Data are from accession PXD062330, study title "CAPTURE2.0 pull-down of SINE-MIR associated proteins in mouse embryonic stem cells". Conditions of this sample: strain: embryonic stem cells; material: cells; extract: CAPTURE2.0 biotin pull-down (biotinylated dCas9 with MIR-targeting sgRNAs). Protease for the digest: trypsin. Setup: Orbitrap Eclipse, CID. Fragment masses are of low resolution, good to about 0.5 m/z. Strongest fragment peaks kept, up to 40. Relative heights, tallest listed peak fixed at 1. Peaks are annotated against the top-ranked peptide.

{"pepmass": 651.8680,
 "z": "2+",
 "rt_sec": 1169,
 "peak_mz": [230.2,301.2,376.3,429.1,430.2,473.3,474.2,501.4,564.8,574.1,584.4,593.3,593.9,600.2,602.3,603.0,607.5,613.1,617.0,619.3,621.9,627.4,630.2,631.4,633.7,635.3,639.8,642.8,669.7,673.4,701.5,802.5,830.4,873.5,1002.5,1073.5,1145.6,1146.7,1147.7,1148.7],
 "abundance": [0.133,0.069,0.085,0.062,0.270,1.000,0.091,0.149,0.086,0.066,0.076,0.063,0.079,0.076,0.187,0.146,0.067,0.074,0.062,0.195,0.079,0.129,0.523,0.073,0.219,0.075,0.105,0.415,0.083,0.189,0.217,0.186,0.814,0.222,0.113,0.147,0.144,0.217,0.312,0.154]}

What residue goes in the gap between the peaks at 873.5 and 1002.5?
A gap of 129.0 fits glutamate (E), residue mass 129.0.

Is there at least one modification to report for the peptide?
Yes. What should be reported: a TMT 6/10/11-plex tag on the N-terminus and a TMT 6/10/11-plex tag on K8.

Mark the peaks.
ion	m/z
y1 +K(tmt)	376.3
y3 +EP	602.3
y4 +A	673.4
y5 +E	802.5
y6 +A	873.5
y7 +E	1002.5
b1 +(tmt)-A	301.2
b2 +E	430.2
b3 +A	501.4
b4 +E	630.2
b5 +A	701.5
b6 +E	830.4
y3-H2O	584.4
y2 or a3	473.3
p-H2O++	642.8

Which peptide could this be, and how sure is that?
(tmt)-AEAEAEPK(tmt)
Estimated confidence: almost certain, 99%